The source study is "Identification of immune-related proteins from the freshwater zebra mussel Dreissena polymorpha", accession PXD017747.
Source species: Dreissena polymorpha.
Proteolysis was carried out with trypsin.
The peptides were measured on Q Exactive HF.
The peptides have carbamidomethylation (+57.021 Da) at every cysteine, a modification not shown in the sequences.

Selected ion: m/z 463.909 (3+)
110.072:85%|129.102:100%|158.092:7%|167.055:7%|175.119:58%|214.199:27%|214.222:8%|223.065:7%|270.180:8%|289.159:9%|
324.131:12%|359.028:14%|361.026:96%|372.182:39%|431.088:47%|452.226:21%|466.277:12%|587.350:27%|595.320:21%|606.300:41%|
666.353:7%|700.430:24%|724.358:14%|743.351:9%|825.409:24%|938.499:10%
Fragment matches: 175.119: y1, 466.277: y3, 595.320: y4, 724.358: y5, 825.409: y6, 938.499: y7, 452.226: b4, 666.353: b6, 158.092: y1-NH3, 289.159: y4-H2O 2+, 324.131: internal-GEH, 110.072: immonium H
Putative peptide: KGEHLTEEYKR (99%)
PTMs: none
Calculated mass: 1388.7048 Da
Order taken from the database: K1-H4, Y9-K10